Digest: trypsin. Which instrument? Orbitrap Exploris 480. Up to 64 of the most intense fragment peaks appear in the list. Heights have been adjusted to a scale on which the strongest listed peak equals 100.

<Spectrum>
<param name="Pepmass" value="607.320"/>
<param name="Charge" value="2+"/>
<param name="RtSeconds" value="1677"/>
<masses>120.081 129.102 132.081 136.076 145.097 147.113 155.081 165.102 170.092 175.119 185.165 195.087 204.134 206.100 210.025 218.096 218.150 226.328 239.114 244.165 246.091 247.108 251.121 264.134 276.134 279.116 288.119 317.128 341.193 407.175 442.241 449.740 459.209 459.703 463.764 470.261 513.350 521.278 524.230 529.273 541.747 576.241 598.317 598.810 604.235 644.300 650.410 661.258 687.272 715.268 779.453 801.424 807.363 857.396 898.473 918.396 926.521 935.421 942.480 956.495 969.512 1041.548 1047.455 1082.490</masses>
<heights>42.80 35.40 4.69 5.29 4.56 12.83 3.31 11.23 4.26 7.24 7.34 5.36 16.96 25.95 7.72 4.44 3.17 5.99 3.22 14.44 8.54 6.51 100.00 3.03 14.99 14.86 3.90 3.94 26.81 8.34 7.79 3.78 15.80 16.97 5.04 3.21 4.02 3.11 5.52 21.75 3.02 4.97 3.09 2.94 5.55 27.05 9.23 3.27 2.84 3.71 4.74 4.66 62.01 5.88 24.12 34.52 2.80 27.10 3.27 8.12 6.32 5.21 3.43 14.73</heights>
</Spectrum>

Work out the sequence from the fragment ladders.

The precursor appears at m/z 607.320 with charge 2+; its neutral mass is 1212.625 Da.

Starting from water plus a proton (19.018), the y series reads from the C-terminus:
y1 147.113: +128.095 = K
y2 244.165: +97.052 = P
y4 513.350: +269.185 = a gap that may be L/I + R (this step gives no order)
y5 650.410: +137.060 = H
y6 779.453: +129.043 = E
y7 926.521: +147.068 = F
y8 1041.548: +115.027 = D
Last y ion to MH+: 172.08 = a gap that may be A + T (this step gives no order)

b ions: N-terminus first, starting mass one proton (1.007):
b? 288.119: +287.112 = a gap that may be T + W (this step gives no order)
b? 857.396: +569.277 = a stretch that the mass alone does not identify
Last b ion to MH+ minus water: 338.23 = a stretch that the mass alone does not identify

Joining the ladders at b 857.396 and y 513.350: 156.11 = R
Joining the ladders at b 857.396 and y 244.165: 113.08 = L/I

That gives (172.08 Da)DFEHRLPK; these steps do not settle the rest. L is written for L/I.

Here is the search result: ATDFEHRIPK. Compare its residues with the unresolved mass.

172.08 = AT (calculated 172.085)
The whole peptide comes to 1212.625 Da, against 1212.625 measured.

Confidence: 0.99
Assignments: 120.081 -> F immonium | 129.102 -> y1-18 | 145.097 -> a2 | 147.113 -> y1 | 155.081 -> b2-18 | 244.165 -> y2 | 288.119 -> b3 | 463.764 -> y7(2+) | 513.350 -> y4 | 521.278 -> y8(2+) | 598.317 -> prec-18(2+) | 598.810 -> prec-17(2+) | 650.410 -> y5 | 779.453 -> y6 | 857.396 -> b7 | 926.521 -> y7 | 1041.548 -> y8
Probably mixed in: NMAPSQQSPVR (2+), giving 175.119 -> y1 | 246.091 -> b2 | 317.128 -> b3 | 801.424 -> y7 | 898.473 -> y8 | 969.512 -> y9